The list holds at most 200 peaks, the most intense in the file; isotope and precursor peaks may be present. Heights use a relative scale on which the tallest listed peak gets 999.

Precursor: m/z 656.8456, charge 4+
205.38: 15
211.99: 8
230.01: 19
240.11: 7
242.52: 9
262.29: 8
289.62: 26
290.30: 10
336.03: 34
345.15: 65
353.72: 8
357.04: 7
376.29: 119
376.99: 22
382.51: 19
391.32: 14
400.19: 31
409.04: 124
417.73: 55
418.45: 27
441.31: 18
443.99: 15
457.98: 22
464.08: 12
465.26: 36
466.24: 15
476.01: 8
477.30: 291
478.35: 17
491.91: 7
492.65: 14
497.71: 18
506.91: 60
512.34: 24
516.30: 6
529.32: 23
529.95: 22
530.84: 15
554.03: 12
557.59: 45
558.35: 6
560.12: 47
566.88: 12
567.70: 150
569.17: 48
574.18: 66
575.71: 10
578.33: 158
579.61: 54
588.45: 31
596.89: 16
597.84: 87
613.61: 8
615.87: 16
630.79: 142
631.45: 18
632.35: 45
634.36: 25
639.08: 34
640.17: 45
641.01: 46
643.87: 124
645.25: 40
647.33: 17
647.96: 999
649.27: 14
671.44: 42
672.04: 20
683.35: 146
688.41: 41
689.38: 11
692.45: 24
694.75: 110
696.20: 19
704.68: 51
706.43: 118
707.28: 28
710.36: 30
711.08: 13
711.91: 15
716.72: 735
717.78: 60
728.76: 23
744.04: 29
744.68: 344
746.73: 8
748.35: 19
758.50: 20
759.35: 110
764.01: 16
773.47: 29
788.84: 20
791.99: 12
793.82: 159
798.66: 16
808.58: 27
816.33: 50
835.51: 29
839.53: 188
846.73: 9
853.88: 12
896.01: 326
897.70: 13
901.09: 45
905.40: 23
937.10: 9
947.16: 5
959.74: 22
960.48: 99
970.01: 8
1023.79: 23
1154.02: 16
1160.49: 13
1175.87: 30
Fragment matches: y1 (376.29), y2 (477.30), y3 (578.33), y4 (706.43), y9^2+ (683.35), b3 (632.35), b8^2+ (630.79), b9^2+ (694.75), b10^2+ (759.35), b11^2+ (839.53), b12^2+ (896.01), y4-18 (688.41), y2 isotope (478.35), y4-18 isotope (689.38), y4 isotope (707.28)
Possible sequences:
1) (tmt)-MRDC(cam)ELLLQEC(cam)IQQTTK(tmt) - 99%
Formula: C104[13C]8H192N28[15N]2O35S3
Calculated monoisotopic mass: 2623.3538 Da
Precursor error: -0.2 ppm
Matched intensity: 27%
Bond coverage: 10 of 16
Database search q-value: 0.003
From protein: SEC14-like protein 2 (Sec14l2, Q99J08)

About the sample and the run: Species in the dataset: Homo sapiens and Mus musculus. enzyme=trypsin. Fragmentation technique: CID. Fragment m/z values are accurate only to about 0.5.